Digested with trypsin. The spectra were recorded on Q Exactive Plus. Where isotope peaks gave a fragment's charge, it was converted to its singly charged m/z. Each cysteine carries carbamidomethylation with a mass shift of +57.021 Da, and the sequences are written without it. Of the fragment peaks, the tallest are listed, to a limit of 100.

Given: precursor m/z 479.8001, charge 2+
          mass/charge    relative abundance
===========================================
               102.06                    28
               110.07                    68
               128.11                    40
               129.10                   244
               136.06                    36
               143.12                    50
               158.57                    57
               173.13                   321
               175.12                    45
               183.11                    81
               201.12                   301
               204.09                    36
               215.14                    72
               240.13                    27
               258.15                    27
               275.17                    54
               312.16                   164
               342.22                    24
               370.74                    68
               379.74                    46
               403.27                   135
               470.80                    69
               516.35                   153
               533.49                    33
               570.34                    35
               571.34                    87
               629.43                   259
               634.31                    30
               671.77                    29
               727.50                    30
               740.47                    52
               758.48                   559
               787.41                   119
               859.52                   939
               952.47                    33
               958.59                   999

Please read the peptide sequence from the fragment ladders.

For the precursor at m/z 479.8001 in charge state 2+, the neutral mass is 957.586 Da.

y ladder, starting at 19.018 for water plus a proton, read from the C-terminus:
y2 275.17: +256.15 = perhaps K + Q (order unknown)
y3 403.27: +128.10 = K
y4 516.35: +113.08 = L/I
y5 629.43: +113.08 = L/I
y6 758.48: +129.05 = E
y7 859.52: +101.04 = T
From the last y ion to the intact peptide (MH+): 99.07 = V

Reading, N- to C-terminus: VTELLK[256.15] (unresolved stretches are given as masses). L = Leu or Ile.

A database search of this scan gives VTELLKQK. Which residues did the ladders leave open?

QK accounts for the 256.15 gap (calc. 256.154).
Peptide mass: 957.586 Da (calculated).

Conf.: 0.99
Marked peaks: y2 at 275.17, y3 at 403.27, y4 at 516.35, y5 at 629.43, y6 at 758.48, y6^2 at 379.74, y7 at 859.52, b2 at 201.12, y1-18 at 129.10, y2-17 at 258.15, y6-18 at 740.47, y6-18^2 at 370.74, b2-18 at 183.11, b3-18 at 312.16, a2 at 173.13, precursor-18^2 at 470.80, precursor at 958.59, imm E at 102.06